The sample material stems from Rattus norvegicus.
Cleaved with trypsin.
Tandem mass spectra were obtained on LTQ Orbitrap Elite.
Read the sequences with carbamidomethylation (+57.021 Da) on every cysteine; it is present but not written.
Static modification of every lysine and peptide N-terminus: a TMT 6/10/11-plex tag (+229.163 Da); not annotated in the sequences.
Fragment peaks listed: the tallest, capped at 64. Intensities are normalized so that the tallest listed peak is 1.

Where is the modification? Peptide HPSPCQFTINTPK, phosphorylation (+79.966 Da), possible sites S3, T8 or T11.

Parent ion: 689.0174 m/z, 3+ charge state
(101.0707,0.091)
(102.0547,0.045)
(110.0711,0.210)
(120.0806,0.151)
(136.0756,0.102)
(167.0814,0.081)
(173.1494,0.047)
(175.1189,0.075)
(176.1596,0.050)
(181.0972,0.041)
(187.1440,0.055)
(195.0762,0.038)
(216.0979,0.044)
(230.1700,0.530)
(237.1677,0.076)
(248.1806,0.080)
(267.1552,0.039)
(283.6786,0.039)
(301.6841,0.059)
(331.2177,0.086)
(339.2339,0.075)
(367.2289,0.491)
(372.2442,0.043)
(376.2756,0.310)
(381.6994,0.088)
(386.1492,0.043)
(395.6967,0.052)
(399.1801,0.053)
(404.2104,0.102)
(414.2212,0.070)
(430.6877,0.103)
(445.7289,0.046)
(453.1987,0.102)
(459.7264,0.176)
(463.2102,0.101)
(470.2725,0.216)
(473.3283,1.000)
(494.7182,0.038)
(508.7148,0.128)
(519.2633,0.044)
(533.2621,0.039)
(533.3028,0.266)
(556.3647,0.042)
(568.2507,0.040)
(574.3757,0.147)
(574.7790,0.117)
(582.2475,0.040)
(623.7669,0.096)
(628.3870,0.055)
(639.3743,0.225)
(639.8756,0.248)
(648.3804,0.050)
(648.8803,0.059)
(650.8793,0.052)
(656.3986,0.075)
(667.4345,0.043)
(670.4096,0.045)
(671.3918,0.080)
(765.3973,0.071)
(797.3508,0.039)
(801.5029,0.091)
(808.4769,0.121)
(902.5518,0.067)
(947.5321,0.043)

b6^2+ at 508.7148, b7^2+ at 582.2475 and y6 at 902.5518 will fit S3 but will not fit T8. ion(s): b6^2+ at 508.7148, y3 at 574.3757 and y5 at 801.5029 | fits: S3 | does not fit: T11. site: S3 | peptide: HPS[Phospho]PCQFTINTPK.

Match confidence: 99%
Peak identities: [(376.2756, "y1"), (473.3283, "y2"), (237.1677, "y2^2+"), (574.3757, "y3"), (801.5029, "y5"), (902.5518, "y6"), (367.2289, "b1"), (508.7148, "b6^2+"), (582.2475, "b7^2+"), (556.3647, "y3-18"), (670.4096, "y4-18"), (671.3918, "y4-17"), (533.3028, "b3-98"), (267.1552, "b3-98^2+"), (395.6967, "b5-98^2+"), (459.7264, "b6-98^2+"), (533.2621, "b7-98^2+"), (623.7669, "b8-18^2+"), (339.2339, "a1"), (216.0979, "NT internal"), (386.1492, "PCQ internal"), (101.0707, "imm(Q)"), (110.0711, "imm(H)"), (120.0806, "imm(F)"), (230.1700, "cleaved tag")]